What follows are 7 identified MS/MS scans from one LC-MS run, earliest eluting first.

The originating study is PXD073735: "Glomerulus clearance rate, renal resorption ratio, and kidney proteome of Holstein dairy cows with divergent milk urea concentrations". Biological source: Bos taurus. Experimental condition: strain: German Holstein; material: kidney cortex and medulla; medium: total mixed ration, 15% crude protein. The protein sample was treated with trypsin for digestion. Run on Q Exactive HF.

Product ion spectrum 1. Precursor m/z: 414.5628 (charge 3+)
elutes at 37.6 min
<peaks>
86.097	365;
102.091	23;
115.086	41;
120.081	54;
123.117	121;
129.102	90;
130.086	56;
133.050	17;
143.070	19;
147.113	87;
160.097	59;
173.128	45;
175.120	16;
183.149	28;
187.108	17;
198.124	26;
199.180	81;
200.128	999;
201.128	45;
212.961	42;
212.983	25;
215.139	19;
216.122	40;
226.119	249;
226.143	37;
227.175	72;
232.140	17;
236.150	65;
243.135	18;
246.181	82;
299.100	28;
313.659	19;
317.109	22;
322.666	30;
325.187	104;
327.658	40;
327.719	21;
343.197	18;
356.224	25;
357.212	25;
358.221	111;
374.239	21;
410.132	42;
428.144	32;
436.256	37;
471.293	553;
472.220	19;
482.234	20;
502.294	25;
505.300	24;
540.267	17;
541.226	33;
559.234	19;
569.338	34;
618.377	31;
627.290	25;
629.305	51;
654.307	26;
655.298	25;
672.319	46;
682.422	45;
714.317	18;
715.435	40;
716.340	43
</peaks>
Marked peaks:
y1	147.113
y2	246.181
y3	374.239
y4	471.293
y4++	236.150
b2	227.175
b6	672.319
y1-H2O	129.102
y1-NH3	130.086
y3-NH3	357.212
b6-H2O	654.307
b6-NH3	655.298
a2	199.180
int(DNS-H2O)	299.100
int(DNS)	317.109
int(VPQ)	325.187
Imm-L/I	86.097
First choice: ILEDNSVPQVK
How sure: 99%
Also possible: nothing close
Theoretical neutral mass: 1240.6663 Da

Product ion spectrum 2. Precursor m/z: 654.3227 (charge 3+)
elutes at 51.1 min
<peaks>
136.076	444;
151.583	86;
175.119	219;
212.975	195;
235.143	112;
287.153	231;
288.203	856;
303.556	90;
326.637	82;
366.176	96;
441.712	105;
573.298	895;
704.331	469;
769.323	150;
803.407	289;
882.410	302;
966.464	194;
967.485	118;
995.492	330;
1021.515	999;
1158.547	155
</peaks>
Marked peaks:
y1	175.119
y5	573.298
y5++	287.153
y6	704.331
y7	803.407
y8	966.464
b3	366.176
b6	769.323
b7	882.410
b7++	441.712
b8	995.492
b9	1158.547
Imm-Y	136.076
First choice: VEHTQC(pam)ILYVMPETAR
How sure: 99%
Also possible: nothing close
Theoretical neutral mass: 1959.9547 Da

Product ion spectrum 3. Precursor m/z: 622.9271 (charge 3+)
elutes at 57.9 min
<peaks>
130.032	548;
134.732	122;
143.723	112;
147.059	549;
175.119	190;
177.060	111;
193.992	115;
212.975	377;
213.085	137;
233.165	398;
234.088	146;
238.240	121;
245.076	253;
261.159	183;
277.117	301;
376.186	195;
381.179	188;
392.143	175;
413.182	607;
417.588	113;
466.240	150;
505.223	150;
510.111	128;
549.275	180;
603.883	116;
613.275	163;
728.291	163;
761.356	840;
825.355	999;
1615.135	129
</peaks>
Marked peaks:
y1	175.119
y3	466.240
y4	613.275
y6	825.355
y6++	413.182
b2	261.159
b3	376.186
y4-CH4SO	549.275
y6-CH4SO	761.356
y6-CH4SO++	381.179
a2	233.165
int(PD)	213.085
int(DE)	245.076
int(EF)	277.117
int(DEF)	392.143
First choice: FLDEFESC(pam)PDM(ox)YQR
How sure: 99%
Also possible: nothing close
Theoretical neutral mass: 1865.7600 Da

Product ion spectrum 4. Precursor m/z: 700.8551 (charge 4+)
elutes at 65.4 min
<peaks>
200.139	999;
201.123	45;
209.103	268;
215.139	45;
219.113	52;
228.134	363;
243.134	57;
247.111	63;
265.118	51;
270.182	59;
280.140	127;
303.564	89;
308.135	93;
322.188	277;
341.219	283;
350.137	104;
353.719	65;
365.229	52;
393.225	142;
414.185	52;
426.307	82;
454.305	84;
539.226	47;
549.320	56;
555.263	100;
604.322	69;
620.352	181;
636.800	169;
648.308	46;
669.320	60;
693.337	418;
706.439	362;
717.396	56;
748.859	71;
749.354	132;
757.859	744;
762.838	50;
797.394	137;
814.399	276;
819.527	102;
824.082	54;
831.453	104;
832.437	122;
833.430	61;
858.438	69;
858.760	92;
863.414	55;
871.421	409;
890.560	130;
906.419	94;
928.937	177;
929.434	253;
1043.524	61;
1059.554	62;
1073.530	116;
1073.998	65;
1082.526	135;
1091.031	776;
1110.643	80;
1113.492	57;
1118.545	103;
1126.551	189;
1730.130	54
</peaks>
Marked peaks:
y8++	555.263
y9++	636.800
y10++	693.337
y11++	757.859
y12++	814.399
y13++	871.421
y14++	928.937
y17++	1091.031
y18++	1126.551
y21+++	858.438
b2	228.134
b3	341.219
b5	549.320
b6	620.352
b7	717.396
b8	831.453
b10	1059.554
y7-NH3	906.419
y11-H2O++	748.859
y11-NH3++	749.354
y17-NH3++	1082.526
a2	200.139
int(AH)	209.103
int(IE-CO)	215.139
int(IE)	243.134
int(AHA)	280.140
int(IAH)	322.188
int(IAHA)	393.225
y14++ isotope	929.434
First choice: NIIAHAPNLDNIELYWNSYNNRR
How sure: 99%
Also possible: nothing close
Theoretical neutral mass: 2799.3841 Da

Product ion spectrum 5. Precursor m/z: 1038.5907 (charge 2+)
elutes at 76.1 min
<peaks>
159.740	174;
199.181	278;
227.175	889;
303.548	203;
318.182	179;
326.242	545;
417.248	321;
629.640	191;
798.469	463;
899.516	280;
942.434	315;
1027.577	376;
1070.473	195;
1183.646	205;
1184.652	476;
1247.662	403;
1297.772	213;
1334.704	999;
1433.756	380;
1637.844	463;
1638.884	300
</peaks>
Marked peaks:
y8	798.469
y9	899.516
y10	1027.577
y12	1247.662
y13	1334.704
y14	1433.756
y16	1637.844
b2	227.175
b3	326.242
a2	199.181
int(IGF)	318.182
int(VIGF)	417.248
First choice: LIVIGFVSGYQTPTGLSPVK
How sure: 90%
Also possible: nothing close
Theoretical neutral mass: 2075.1667 Da

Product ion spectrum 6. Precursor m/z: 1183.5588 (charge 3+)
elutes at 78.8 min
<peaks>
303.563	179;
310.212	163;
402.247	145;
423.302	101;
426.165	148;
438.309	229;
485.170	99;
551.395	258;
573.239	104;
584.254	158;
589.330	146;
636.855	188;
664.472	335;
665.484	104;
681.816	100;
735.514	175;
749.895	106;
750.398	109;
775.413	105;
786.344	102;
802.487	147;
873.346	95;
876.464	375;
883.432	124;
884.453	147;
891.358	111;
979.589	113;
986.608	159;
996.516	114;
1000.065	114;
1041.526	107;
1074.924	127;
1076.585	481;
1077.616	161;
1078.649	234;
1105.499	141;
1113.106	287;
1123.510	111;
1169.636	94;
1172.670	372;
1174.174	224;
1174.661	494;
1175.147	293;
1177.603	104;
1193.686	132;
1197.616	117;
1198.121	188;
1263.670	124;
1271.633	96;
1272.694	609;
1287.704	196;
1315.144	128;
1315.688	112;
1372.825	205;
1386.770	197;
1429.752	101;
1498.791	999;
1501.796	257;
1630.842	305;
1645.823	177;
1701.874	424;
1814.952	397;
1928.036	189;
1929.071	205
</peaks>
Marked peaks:
y6	589.330
y7	775.413
y8	876.464
y10	1076.585
y12	1272.694
y12++	636.855
y14	1498.791
y14++	749.895
y15	1645.823
y19++	1041.526
b11	1123.510
b9-H2O	891.358
b11-H2O	1105.499
int(SSYM(ox))	485.170
y14++ isotope	750.398
First choice: C(pam)GDTSSSTVTLGC(pam)LVSSYM(ox)PEPVTVTWNSGALK
How sure: 90%
Also possible: nothing close
Theoretical neutral mass: 3547.6521 Da

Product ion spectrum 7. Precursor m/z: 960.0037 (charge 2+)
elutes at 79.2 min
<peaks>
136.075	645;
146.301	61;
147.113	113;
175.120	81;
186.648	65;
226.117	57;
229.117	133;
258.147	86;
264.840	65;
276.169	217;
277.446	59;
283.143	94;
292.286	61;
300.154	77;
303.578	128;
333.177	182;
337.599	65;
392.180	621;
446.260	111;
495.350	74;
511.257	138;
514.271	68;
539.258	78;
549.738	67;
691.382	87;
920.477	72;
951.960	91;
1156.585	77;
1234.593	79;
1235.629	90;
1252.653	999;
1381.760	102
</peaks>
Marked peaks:
y1	147.113
y3	333.177
y4	446.260
y11	1252.653
b2	229.117
b3	392.180
y2-H2O	258.147
y11-NH3	1235.629
int(FK)	276.169
int(LGE)	300.154
Imm-Y	136.075
First choice: LDYFKPFSFNTLLGEK
How sure: 90%
Also possible: nothing close
Theoretical neutral mass: 1917.9877 Da